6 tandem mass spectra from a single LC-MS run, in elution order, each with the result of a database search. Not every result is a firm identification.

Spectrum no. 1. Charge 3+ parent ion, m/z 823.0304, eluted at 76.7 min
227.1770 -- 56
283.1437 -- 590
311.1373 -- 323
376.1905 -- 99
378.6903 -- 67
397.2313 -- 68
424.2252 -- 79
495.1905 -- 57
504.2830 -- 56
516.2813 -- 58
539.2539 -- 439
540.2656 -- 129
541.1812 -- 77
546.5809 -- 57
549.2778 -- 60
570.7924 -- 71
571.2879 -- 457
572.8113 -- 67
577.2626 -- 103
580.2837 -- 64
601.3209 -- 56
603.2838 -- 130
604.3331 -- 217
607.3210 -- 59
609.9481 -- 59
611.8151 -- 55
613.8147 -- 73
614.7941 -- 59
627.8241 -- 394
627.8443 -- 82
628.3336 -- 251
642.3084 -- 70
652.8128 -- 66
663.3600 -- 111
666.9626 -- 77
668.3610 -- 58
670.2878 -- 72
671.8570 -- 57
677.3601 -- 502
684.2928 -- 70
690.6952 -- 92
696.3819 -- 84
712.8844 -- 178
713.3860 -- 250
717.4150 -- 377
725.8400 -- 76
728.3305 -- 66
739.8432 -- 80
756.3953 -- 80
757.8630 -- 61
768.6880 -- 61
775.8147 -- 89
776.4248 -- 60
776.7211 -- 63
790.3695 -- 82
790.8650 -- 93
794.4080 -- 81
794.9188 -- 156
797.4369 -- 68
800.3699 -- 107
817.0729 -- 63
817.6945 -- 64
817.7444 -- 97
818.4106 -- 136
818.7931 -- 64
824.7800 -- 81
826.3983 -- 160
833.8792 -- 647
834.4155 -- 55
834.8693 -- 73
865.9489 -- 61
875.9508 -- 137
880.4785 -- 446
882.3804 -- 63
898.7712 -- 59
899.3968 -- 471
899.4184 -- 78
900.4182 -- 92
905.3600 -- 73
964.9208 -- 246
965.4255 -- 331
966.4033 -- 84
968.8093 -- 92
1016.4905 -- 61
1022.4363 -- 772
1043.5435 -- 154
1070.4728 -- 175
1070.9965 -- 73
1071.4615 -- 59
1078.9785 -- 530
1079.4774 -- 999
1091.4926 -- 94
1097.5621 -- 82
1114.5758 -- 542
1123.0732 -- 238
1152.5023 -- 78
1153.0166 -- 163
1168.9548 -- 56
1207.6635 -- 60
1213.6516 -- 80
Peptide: YFIDMM[Oxidation]ASLC[Propionamide]AEC[Carbamidomethyl]RDENIAK [30%]
Measured neutral mass: 2466.069 Da
Fragment annotation: 283.1437 a(2), 311.1373 b(2), 376.1905 int(FID), 424.2252 b(3), 539.2539 b(4), 603.2838 y(10)²⁺, 670.2878 b(5), 790.3695 y(13)²⁺, 790.8650 y(13)²⁺+i, 899.3968 y(15)²⁺, 964.9208 y(16)²⁺, 965.4255 y(16)²⁺+i, 1022.4363 y(17)²⁺, 1070.4728 b(9)-H2O, 1078.9785 y(18)²⁺, 1079.4774 y(18)²⁺+i, 1152.5023 y(19)²⁺

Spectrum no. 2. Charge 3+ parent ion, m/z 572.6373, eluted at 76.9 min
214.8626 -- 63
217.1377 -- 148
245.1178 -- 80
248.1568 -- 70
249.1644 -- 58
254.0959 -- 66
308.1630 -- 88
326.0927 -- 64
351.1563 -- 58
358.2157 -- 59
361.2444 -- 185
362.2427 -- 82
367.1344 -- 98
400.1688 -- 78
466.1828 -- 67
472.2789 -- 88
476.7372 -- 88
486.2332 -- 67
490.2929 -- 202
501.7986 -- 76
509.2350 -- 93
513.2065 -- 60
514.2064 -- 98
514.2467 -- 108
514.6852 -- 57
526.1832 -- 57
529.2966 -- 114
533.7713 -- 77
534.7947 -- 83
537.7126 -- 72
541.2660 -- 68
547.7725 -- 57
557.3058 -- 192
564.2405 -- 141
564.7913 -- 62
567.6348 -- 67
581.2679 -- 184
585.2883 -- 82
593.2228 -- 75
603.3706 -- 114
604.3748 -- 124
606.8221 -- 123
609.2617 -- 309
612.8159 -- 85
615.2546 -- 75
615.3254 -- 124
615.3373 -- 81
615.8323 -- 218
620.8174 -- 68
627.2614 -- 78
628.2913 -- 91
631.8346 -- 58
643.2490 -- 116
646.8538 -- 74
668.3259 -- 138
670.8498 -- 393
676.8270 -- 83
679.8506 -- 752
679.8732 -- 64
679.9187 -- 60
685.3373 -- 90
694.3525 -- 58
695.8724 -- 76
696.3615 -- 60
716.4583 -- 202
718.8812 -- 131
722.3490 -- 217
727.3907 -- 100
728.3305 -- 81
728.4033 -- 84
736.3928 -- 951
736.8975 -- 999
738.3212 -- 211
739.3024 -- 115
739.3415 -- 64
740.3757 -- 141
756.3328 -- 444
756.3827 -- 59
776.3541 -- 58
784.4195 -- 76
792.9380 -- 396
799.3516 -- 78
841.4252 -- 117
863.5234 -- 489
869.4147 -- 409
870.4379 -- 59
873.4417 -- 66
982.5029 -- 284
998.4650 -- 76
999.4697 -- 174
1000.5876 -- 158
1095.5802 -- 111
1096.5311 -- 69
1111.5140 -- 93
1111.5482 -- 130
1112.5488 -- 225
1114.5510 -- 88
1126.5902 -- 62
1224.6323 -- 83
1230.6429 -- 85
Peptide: no confident match
Measured neutral mass: 1714.890 Da

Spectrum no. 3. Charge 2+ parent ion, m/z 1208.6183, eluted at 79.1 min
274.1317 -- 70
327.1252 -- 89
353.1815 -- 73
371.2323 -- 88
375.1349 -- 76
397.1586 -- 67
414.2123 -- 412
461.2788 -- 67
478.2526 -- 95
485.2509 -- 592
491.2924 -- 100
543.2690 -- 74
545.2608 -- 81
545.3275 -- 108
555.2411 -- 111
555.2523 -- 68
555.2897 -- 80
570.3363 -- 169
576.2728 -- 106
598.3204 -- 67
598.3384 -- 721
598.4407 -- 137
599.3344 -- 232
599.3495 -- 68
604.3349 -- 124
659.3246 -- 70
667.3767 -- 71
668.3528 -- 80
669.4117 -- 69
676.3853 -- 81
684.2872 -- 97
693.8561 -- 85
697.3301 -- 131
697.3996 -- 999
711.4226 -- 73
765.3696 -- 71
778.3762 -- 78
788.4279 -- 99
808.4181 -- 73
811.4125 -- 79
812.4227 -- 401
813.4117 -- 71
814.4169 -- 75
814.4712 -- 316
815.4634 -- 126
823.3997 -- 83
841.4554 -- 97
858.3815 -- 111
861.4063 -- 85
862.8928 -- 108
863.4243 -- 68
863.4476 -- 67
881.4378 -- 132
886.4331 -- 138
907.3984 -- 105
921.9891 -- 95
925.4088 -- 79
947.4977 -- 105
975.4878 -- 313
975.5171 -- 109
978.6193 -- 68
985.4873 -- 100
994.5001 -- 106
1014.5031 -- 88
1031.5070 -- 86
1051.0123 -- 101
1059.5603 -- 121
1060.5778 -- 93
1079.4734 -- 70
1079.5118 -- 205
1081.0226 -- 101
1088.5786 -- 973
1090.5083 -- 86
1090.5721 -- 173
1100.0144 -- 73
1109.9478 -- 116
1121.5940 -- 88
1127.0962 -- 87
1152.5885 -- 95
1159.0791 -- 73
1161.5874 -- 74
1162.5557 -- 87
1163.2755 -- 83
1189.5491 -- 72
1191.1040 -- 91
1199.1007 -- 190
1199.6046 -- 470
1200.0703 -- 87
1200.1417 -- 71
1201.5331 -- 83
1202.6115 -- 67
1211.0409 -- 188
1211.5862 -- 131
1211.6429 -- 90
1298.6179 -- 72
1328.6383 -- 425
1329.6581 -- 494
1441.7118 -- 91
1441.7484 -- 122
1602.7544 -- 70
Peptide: no reliable match
Measured neutral mass: 2415.222 Da

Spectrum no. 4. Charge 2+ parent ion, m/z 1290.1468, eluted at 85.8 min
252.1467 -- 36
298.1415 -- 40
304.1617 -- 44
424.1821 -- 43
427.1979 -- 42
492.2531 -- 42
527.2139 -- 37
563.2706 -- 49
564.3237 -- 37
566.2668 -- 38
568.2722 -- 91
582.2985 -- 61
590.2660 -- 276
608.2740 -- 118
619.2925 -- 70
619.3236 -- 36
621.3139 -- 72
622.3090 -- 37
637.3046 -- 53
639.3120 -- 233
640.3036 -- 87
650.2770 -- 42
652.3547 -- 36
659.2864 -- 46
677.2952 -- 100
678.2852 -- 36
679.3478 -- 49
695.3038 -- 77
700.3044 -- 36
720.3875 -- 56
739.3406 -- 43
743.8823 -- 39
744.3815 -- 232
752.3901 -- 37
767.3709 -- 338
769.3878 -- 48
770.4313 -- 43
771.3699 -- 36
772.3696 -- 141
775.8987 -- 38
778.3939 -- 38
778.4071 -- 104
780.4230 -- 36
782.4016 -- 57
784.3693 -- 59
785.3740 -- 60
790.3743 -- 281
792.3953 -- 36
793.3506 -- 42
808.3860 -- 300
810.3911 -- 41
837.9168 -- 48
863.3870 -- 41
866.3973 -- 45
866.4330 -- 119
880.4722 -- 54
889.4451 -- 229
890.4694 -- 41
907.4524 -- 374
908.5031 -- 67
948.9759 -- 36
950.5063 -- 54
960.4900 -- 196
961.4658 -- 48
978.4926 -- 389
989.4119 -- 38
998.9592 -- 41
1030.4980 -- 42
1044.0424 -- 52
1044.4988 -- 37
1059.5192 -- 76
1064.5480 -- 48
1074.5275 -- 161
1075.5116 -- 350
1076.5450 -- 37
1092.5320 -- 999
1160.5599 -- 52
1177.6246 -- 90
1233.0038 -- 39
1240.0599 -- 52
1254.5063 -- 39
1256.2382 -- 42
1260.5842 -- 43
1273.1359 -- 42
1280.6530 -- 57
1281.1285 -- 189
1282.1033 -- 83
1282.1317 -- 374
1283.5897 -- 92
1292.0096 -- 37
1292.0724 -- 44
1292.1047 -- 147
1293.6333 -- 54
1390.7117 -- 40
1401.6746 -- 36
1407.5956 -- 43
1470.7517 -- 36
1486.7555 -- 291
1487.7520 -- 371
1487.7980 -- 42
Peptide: EPAFYSLVANPPDPTLVQATYQ[Deamidated]R as its M+1 isotope [35%]
Measured neutral mass: 2578.279 Da (M+1 peak)
Fragment annotation: 298.1415 b(3), 304.1617 y(2), 424.1821 int(NPPD), 427.1979 b(4)-H2O, 568.2722 y(4), 590.2660 b(5)-H2O, 608.2740 b(5), 639.3120 y(5), 677.2952 b(6)-H2O, 679.3478 int(PAFYSL), 695.3038 b(6), 743.8823 y(13)²⁺, 744.3815 y(13)²⁺+i, 767.3709 y(6), 790.3743 b(7)-H2O, 792.3953 y(14)-NH3²⁺, 808.3860 b(7), 866.4330 y(7), 889.4451 b(8)-H2O, 907.4524 b(8), 960.4900 b(9)-H2O, 978.4926 b(9), 1064.5480 a(10), 1074.5275 b(10)-H2O, 1075.5116 b(10)-NH3, 1092.5320 b(10), 1177.6246 y(10), 1280.6530 parent-H2O²⁺, 1281.1285 parent-NH3²⁺, 1401.6746 b(13), 1486.7555 y(13), 1487.7520 y(13)+i

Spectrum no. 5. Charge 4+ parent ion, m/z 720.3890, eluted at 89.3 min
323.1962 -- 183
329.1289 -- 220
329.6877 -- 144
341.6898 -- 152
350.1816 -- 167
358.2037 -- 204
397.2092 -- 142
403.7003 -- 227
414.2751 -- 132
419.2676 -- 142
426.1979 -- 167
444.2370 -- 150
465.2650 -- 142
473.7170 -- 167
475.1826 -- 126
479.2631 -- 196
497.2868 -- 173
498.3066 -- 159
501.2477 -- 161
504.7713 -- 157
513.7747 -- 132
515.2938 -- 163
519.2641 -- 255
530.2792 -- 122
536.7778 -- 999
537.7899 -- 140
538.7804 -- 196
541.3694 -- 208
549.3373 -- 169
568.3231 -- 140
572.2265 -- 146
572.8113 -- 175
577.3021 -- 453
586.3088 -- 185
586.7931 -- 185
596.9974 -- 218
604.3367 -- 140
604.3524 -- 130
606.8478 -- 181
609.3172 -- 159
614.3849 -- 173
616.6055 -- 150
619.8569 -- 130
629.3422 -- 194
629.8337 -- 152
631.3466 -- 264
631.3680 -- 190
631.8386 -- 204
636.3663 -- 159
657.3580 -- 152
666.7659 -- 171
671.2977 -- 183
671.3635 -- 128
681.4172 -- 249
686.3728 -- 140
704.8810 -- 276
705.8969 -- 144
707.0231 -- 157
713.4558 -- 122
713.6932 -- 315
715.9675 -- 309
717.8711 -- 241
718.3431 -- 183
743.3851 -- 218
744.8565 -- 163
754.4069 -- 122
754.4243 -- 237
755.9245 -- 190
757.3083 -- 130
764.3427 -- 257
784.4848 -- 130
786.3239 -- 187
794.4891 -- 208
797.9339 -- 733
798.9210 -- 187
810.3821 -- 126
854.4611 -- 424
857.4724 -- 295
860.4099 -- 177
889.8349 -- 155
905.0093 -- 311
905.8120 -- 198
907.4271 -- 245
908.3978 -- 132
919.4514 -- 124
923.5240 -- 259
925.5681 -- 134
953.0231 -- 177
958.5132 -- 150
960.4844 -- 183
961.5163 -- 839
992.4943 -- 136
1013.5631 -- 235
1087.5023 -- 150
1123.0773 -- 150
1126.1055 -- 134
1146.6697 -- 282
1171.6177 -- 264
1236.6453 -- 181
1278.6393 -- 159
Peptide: KHYTVGGLTDVLSVFGPVKD[Methyl]DFATLGK [40%]; alternatively KHYTVGGLTDVLSVFGPVKDD[Methyl]FATLGK [40%]; alternatively KHYTVGGLTDVLSVFGPVK[Methyl]DDFATLGK [10%]
Too few site-determining ions to place the modification firmly.
Measured neutral mass: 2877.527 Da
Fragment annotation (best match): 479.2631 b(9)²⁺, 501.2477 int(HYTV), 504.7713 y(9)²⁺, 530.2792 b(4), 536.7778 b(10)²⁺, 577.3021 b(11)-H2O²⁺, 586.3088 b(11)²⁺, 629.3422 b(5), 631.3466 y(12)²⁺, 636.3663 y(6), 686.3728 b(6), 704.8810 y(13)²⁺, 743.3851 b(7), 754.4069 y(14)²⁺, 797.9339 y(15)²⁺, 854.4611 y(16)²⁺, 961.5163 y(18)²⁺, 1171.6177 b(11)

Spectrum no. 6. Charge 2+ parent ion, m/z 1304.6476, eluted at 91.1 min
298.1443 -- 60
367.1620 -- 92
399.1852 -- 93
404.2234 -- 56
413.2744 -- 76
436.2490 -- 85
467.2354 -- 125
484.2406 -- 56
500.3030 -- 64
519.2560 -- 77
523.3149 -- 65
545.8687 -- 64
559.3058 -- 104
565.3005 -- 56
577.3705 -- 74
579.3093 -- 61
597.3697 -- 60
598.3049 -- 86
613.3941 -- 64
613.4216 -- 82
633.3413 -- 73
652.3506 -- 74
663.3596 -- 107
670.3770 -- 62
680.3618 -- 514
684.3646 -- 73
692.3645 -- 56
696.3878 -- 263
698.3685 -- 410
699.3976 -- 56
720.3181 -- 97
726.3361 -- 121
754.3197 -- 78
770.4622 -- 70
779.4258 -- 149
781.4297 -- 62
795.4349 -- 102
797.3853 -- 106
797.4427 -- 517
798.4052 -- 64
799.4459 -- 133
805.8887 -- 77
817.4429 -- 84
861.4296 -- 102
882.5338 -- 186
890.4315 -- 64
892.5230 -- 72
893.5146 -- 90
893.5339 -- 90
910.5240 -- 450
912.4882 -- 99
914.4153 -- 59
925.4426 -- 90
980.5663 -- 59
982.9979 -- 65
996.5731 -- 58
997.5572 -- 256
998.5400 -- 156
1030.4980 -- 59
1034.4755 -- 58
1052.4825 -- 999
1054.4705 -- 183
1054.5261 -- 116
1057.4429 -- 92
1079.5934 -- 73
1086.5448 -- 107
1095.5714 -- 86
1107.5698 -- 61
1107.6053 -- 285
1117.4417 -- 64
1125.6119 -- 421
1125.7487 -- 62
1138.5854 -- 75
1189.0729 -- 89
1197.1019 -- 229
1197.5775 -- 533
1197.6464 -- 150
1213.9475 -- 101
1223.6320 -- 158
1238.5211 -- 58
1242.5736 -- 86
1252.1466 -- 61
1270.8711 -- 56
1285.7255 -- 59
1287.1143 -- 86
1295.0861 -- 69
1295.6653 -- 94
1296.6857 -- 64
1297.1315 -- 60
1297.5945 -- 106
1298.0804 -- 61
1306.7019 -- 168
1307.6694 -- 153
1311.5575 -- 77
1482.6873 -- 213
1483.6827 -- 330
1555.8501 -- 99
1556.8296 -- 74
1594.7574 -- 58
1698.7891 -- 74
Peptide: TLPEASVVISQPFWPC[Carbamidomethyl]YLDQTR as its M+1 isotope [85%]
Measured neutral mass: 2607.281 Da (M+1 peak)
Fragment annotation: 404.2234 y(3), 484.2406 int(PEASV), 519.2560 y(4), 670.3770 a(7), 680.3618 b(7)-H2O, 698.3685 b(7), 779.4258 b(8)-H2O, 797.4427 b(8), 805.8887 y(12)²⁺, 882.5338 a(9), 892.5230 b(9)-H2O, 893.5339 b(9)-H2O+i, 910.5240 b(9), 997.5572 b(10), 1034.4755 y(8)-H2O, 1052.4825 y(8), 1107.6053 b(11)-H2O, 1125.6119 b(11), 1197.1019 y(20)²⁺, 1482.6873 y(11), 1483.6827 y(11)+i

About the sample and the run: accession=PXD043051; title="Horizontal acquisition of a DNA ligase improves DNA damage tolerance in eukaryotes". The sample derives from Adineta vaga. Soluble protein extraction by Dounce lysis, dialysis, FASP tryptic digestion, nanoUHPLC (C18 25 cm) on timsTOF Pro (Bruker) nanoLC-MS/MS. The sample: material: whole animal soluble protein extract. The digesting enzyme was trypsin. Instrument: timsTOF Pro.